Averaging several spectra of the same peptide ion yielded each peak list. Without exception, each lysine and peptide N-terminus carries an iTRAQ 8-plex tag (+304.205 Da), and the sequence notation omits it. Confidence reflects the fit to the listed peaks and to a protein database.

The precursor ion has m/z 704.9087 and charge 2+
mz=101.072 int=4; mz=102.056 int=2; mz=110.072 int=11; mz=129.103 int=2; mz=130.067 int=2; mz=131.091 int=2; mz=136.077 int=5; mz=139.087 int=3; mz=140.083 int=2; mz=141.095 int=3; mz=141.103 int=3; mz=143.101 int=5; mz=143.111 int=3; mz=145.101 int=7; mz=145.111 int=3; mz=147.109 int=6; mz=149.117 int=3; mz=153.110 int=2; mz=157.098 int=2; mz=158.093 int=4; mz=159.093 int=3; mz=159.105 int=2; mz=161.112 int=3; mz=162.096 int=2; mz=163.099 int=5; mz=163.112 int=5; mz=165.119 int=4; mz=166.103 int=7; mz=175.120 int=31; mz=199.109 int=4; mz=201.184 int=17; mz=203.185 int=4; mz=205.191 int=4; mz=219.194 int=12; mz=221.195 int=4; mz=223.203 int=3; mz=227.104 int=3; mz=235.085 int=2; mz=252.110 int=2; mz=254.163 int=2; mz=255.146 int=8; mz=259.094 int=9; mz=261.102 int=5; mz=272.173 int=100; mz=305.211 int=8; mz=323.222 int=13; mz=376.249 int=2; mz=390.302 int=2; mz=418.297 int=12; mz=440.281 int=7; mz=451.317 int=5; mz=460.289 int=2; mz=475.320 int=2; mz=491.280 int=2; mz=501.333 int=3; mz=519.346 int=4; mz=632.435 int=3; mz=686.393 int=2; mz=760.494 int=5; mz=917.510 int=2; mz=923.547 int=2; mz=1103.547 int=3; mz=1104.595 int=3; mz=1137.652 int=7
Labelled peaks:
ion	m/z
y1	175.120
y2	272.173
b1	418.297
b2	519.346
b3	632.435
b4	760.494
b5	923.547
b7	1137.652
y1-NH3	158.093
y2-H2O	254.163
y2-NH3	255.146
b2-H2O	501.333
a1	390.302
imm. Q	101.072
imm. Y	136.077
intact tag	305.211
Best hit: LTLQYVDPR
Probability correct: 0.99
Molecular formula: C57[13C]7H105N16[15N]O18 | Share of listed intensity explained: 49% | Order taken from the database: V6-D7

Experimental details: Sample species: Escherichia coli. Acquired with HCD fragmentation.